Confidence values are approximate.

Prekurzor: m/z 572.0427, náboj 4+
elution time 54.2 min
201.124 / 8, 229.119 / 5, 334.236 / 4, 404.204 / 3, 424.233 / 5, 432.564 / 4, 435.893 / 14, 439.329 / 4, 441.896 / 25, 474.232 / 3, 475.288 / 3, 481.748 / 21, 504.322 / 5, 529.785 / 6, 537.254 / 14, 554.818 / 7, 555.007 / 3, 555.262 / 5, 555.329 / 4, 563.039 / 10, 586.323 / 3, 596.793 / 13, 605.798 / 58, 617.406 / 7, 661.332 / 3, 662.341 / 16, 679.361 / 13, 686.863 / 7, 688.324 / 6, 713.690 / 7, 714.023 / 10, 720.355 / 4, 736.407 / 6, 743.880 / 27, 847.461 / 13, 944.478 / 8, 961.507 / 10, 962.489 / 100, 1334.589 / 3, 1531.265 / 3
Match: IITHPNFN(deam)GNTLDN(deam)DIMLIK [more likely than not]; IITHPN(deam)FNGNTLDN(deam)DIMLIK [less likely]; IITHPNFNGN(deam)TLDN(deam)DIMLIK [less likely]
Neutral mass: 2284.142 Da
Peak assignments under the best match: 201.12 is internal LD-CO, 229.12 is internal LD, 424.23 is y7++, 481.75 is y8++, 504.32 is y4+, 596.79 is b11-H2O++, 605.80 is b11++, 617.41 is y5+, 662.34 is b12++, 847.46 is y7+, 944.48 is y8-H2O+, 962.49 is y8+

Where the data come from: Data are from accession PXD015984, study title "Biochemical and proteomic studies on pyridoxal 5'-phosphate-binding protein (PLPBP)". The biological source of the sample is Homo sapiens. Structural study of the conserved pyridoxal 5'-phosphate-binding protein (PLPBP, PROSC) using cross-linking mass spectrometry. The protein was cross-linked with DSSO at two ratios, and the dimer and monomer forms were analysed by EThcD or MS3-based acquisition. Sample conditions: treatment: DSSO cross-linking. Enzyme: trypsin. Instrument: Orbitrap Fusion ETD; fragmentation: CID.